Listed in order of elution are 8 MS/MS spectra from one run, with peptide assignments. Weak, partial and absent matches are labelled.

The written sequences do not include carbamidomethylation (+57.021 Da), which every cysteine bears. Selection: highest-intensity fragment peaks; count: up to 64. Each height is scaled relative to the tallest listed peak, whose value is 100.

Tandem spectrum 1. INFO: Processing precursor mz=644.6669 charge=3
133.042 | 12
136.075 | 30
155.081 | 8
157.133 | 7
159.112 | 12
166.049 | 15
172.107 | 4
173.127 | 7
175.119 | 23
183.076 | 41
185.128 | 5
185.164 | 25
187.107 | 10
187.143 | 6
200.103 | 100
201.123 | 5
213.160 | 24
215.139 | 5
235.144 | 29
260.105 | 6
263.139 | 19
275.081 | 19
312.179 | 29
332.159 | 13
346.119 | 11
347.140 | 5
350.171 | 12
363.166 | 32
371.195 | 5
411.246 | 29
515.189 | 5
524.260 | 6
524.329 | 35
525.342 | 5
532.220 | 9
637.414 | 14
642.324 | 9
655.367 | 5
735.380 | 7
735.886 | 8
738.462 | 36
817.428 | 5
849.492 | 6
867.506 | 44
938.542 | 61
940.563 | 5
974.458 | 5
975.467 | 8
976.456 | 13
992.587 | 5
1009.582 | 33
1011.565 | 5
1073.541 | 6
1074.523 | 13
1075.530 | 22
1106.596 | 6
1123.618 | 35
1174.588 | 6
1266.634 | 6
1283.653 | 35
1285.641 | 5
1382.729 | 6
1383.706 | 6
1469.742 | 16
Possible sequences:
1) AQYVSVCNAAETLLVHR selected as M+1, near certain, 99%
Labelled peaks:
imm C(cam)	133.042
imm Y	136.075
internal VS-CO	159.112
a2	172.107
y1	175.119
b2-NH3	183.076
internal LV-CO	185.164
internal VS	187.107
internal TL-CO	187.143
b2	200.103
internal LV	213.160
internal TL	215.139
internal YV-CO	235.144
internal VC	260.105
internal YV	263.139
internal CN	275.081
y2	312.179
internal YVS-H2O	332.159
internal CNA	346.119
internal SVC	347.140
internal YVS	350.171
b3	363.166
y3	411.246
y4	524.329
y5	637.414
y11++	642.324
y13++	735.380
y13++ 13C	735.886
y6	738.462
y7-H2O	849.492
y7	867.506
y8	938.542
y9	1009.582
y10-NH3	1106.596
y10	1123.618
y11-NH3	1266.634
y11	1283.653
y12	1382.729
y13	1469.742

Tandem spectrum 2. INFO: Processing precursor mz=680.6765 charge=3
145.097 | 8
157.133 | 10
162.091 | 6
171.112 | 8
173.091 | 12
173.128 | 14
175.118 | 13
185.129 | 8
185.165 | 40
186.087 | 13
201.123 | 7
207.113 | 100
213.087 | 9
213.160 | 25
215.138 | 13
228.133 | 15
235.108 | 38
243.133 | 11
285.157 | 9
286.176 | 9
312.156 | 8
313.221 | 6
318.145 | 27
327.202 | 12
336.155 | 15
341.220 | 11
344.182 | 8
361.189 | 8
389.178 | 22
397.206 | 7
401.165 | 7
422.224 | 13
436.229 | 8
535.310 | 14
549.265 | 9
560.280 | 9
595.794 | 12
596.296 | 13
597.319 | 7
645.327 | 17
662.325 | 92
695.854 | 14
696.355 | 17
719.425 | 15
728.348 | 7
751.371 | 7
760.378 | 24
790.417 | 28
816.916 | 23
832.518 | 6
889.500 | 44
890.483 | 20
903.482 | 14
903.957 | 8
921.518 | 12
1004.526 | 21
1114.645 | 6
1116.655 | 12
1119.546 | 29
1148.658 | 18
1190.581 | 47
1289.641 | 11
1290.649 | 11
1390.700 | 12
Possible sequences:
1) SFTALETVADDVKPENFR selected as M+1, near certain, 99%
Labelled peaks:
internal TA-CO	145.097
internal AL-CO	157.133
internal VA	171.112
internal TA	173.091
internal TV-CO	173.128
y1	175.118
internal AL	185.129
internal TV	201.123
a2	207.113
internal LE-CO	215.138
b2	235.108
internal LE	243.133
internal TAL	286.176
b3-H2O	318.145
b3	336.155
internal LET	344.182
b4-H2O	389.178
internal VADD	401.165
y3	436.229
y9++	560.280
y10++	595.794
y10++ 13C	596.296
y11++	645.327
y5	662.325
y12++	695.854
y12++ 13C	696.355
y13-H2O++	751.371
y13++	760.378
y6	790.417
y14++	816.916
y7	889.500
y8	1004.526
y9	1119.546
y10	1190.581
y11	1289.641
y11 13C	1290.649
y12	1390.700

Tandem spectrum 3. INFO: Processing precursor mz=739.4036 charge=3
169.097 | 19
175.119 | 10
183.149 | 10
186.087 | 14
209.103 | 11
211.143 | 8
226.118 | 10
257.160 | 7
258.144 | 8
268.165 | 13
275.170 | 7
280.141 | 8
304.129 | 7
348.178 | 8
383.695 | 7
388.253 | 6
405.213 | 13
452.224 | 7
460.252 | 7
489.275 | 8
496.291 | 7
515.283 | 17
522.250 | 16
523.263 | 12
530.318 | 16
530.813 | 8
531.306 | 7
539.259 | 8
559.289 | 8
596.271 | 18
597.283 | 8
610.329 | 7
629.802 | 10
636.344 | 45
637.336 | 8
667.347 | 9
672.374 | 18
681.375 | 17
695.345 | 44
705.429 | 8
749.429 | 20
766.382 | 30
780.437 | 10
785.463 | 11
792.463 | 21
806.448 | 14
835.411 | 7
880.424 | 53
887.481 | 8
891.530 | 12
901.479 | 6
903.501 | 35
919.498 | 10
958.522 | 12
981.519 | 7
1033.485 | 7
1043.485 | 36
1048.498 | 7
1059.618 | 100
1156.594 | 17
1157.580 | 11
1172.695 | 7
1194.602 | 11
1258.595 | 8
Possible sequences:
1) AHASTAGVANYLPAVSGFLIQK selected as M+1, near certain, 99%
Labelled peaks:
internal PA	169.097
internal LP-CO	183.149
internal AN	186.087
b2	209.103
internal LP	211.143
y2-H2O	257.160
y2-NH3	258.144
internal PAV	268.165
y2	275.170
b3	280.141
b8++	348.178
b9++	383.695
y3	388.253
internal SGFL	405.213
b11++	522.250
y10++	530.318
b6	539.259
internal PAVSGF	559.289
b7	596.271
a8	667.347
b8	695.345
y6	705.429
b9	766.382
y7	792.463
b10	880.424
y8	891.530
b11	1043.485
y10	1059.618
b12	1156.594
y11	1172.695

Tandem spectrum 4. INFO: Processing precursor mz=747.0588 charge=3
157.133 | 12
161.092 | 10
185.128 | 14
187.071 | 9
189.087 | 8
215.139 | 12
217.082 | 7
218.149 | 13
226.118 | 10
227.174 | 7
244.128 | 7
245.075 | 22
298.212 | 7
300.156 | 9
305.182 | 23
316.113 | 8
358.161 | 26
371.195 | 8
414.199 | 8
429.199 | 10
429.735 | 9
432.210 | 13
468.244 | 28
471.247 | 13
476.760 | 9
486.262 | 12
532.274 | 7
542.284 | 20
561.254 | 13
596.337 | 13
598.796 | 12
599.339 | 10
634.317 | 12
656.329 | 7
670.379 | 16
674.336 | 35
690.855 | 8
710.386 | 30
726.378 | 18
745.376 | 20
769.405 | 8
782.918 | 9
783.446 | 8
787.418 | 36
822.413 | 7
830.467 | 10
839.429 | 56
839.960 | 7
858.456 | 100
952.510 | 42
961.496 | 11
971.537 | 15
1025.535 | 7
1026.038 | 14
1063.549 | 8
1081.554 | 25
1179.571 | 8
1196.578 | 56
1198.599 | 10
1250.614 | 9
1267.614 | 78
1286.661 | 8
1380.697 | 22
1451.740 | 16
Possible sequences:
1) STKDELLAIADELENKYSAK selected as M+1, near certain, 99%
Labelled peaks:
internal LA-CO	157.133
a2	161.092
internal LA	185.128
internal AD	187.071
b2	189.087
internal DE-CO	217.082
y2	218.149
internal LL	227.174
internal KD	244.128
internal DE	245.075
internal LLA	298.212
b3-NH3	300.156
y3	305.182
internal ADE	316.113
internal DEL	358.161
internal AIAD	371.195
b4-H2O	414.199
internal IADE	429.199
b8++	429.735
b4	432.210
y4	468.244
internal DELL	471.247
y8++	476.760
y9-H2O++	532.274
b5	561.254
y5	596.337
y10++	598.796
y11++	634.317
b6-H2O	656.329
b6	674.336
y12++	690.855
y6	710.386
y13++	726.378
b7-H2O	769.405
y14++	782.918
b7	787.418
y7-NH3	822.413
y15-H2O++	830.467
y7	839.429
b8	858.456
y8	952.510
y17++	961.496
b9	971.537
y18++	1025.535
y18++ 13C	1026.038
y9-H2O	1063.549
y9	1081.554
y10-NH3	1179.571
y10	1196.578
y11-NH3	1250.614
y11	1267.614
b12	1286.661
y12	1380.697
y13	1451.740

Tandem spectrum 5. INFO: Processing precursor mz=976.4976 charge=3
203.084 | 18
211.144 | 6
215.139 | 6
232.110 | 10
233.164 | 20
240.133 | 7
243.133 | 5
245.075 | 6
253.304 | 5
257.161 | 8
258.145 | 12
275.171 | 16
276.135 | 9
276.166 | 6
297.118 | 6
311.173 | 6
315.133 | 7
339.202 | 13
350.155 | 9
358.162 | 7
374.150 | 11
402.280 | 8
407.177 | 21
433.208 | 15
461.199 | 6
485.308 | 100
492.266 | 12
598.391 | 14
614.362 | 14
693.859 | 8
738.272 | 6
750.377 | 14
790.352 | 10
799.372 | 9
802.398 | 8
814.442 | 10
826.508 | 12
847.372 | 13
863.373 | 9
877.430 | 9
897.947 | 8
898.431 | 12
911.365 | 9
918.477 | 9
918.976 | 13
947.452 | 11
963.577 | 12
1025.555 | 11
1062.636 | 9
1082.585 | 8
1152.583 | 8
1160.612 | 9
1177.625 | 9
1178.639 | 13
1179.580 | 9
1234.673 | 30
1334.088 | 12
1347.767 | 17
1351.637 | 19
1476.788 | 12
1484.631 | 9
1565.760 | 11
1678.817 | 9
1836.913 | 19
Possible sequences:
1) MAFGIDELTLSSN(+0.98)AEIGDVHEVIPIQK, likely, 80%
2) MAFGIDELTLSSNAEIGDVHEVIPIQK selected as M+1, long shot, 10%
Deamidation and a 13C precursor both add about 1 Da.
Labelled peaks (top candidate):
b2	203.084
internal IP	211.144
internal LT	215.139
internal EL	243.133
internal DE	245.075
y2-H2O	257.161
y2-NH3	258.145
y2	275.171
internal AFG	276.135
internal PIQ	339.202
b3	350.155
internal IDE	358.162
b4	407.177
internal FGID	433.208
y4	485.308
y5	598.391
y7	826.508
y17++	918.976
y8	963.577
y9	1062.636
y20++	1082.585
y10-NH3	1160.612
y11	1234.673
y12	1347.767
y13	1476.788
y17	1836.913

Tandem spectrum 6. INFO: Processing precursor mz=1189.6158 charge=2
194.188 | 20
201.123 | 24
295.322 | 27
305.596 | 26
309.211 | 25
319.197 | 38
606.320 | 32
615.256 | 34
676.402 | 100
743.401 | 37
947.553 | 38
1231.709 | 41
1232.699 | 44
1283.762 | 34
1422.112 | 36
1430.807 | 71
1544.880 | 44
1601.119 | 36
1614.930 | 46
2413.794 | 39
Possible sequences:
1) SDLNAMMALGAAGVQVATPFIATK selected as M+1, likely, 80%
2) SDLN(+0.98)AMMALGAAGVQVATPFIATK, long shot, 10%
Deamidation and a 13C precursor both add about 1 Da.
Labelled peaks (top candidate):
y3	319.197
b6-NH3	615.256
y6	676.402
y9	947.553
y12	1231.709
y15	1430.807
y17	1614.930

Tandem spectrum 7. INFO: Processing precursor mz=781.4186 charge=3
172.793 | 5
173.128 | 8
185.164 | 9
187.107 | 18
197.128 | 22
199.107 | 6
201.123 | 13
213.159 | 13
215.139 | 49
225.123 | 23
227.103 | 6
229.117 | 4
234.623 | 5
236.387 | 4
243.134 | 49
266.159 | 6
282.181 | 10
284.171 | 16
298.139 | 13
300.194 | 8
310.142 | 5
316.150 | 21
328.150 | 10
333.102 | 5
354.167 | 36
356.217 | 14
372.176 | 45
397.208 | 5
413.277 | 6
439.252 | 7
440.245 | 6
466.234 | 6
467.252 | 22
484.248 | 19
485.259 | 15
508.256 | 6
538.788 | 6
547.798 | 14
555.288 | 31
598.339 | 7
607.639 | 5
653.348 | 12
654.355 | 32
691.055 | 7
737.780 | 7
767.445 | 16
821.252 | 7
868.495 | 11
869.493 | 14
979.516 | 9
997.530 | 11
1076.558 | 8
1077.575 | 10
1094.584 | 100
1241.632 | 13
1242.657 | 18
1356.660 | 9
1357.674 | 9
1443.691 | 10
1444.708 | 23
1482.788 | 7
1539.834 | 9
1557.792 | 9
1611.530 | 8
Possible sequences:
1) ELELLSVLSDFPETIVAAEHK selected as M+2, near certain, 99%
Labelled peaks:
internal LS-CO	173.128
internal VL-CO	185.164
internal SV	187.107
internal PE-CO	199.107
internal LS	201.123
internal VL	213.159
a2	215.139
b2-H2O	225.123
internal PE	227.103
b2	243.134
y2-H2O	266.159
internal LSV-H2O	282.181
y2	284.171
internal LSD-H2O	298.139
internal LSV	300.194
internal LSD	316.150
internal PET	328.150
b3-H2O	354.167
internal LEL	356.217
b3	372.176
internal LLSV	413.277
y4-H2O	466.234
b4-H2O	467.252
y4	484.248
b4	485.259
y10-H2O++	538.788
y10++	547.798
y5	555.288
b5	598.339
y6	654.355
y7	767.445
y8	868.495
y8 13C	869.493
y9-H2O	979.516
y9	997.530
y10-H2O	1076.558
y10-NH3	1077.575
y10	1094.584
y11	1241.632
y12	1356.660
y12 13C	1357.674
y13	1443.691

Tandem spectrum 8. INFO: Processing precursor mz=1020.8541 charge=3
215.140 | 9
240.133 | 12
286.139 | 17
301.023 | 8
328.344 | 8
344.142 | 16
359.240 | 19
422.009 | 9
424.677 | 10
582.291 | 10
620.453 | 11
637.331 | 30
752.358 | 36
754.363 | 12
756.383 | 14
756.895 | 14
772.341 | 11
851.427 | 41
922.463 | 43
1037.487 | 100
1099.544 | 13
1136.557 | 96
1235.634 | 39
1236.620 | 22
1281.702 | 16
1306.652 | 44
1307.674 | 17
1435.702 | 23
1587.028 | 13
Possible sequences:
1) EKALNALNSQVLDDLEAVVDAVDYDAIR selected as M+1, likely, 70%
2) EKALNALN(+0.98)SQVLDDLEAVVDAVDYDAIR, long shot, 10%
3) EKALN(+0.98)ALNSQVLDDLEAVVDAVDYDAIR, long shot, 10%
4) other, long shot, 10%
Deamidation and a 13C precursor both add about 1 Da.
Labelled peaks (top candidate):
b2-H2O	240.133
internal VDA	286.139
internal LDD	344.142
y3	359.240
y5	637.331
y6	752.358
b14++	756.383
y7	851.427
y8	922.463
y9	1037.487
y10	1136.557
y11	1235.634
b12	1281.702
y12	1306.652
y13	1435.702

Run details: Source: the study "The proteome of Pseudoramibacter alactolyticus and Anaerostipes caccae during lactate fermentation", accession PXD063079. Species listed for the study: Anaerostipes caccae and Pseudoramibacter alactolyticus. Recorded for this sample: material: cells; time: mid-exponential phase. The proteins were cleaved with trypsin. The fragmentation method was HCD, and the measurements were made on Q Exactive.